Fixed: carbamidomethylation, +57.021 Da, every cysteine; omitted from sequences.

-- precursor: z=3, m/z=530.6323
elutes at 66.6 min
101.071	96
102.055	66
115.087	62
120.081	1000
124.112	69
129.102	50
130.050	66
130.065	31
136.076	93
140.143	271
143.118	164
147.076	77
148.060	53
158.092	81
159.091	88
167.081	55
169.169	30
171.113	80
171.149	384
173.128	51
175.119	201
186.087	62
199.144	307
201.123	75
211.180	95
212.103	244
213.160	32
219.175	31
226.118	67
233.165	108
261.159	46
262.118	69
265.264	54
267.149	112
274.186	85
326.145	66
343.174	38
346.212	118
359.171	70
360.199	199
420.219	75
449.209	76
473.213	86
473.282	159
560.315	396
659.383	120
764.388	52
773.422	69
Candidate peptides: {"VVFLPNFNVSLGQR": 0.99}
Modifications: none
Molecular formula: C74H116N20O19
Theoretical neutral mass: 1588.8726 Da
Backbone bonds with an ion: 8 of 13
Neutral mass: 1588.875 Da
Residues the ladder does not order: L4-F7, G12-Q13
Interpreted peaks:
m/z 101.071: immonium Q
m/z 120.081: immonium F
m/z 143.118: int(LG-CO)
m/z 158.092: y1-NH3
m/z 171.113: int(LG)
m/z 171.149: a2
m/z 173.128: int(SL-CO)
m/z 175.119: y1
m/z 186.087: int(GQ)
m/z 199.144: b2
m/z 201.123: int(SL)
m/z 212.103: int(PN)
m/z 233.165: int(FL-CO)
m/z 261.159: int(FL)
m/z 262.118: int(NF)
m/z 343.174: y3-NH3
m/z 346.212: b3
m/z 359.171: int(PNF)
m/z 360.199: y3
m/z 473.213: int(PNFN)
m/z 473.282: y4
m/z 560.315: y5
m/z 659.383: y6
m/z 773.422: y7

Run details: Origin (species): Synechococcus elongatus PCC 7942 = FACHB-805. Cleaved with trypsin. Run on Q Exactive.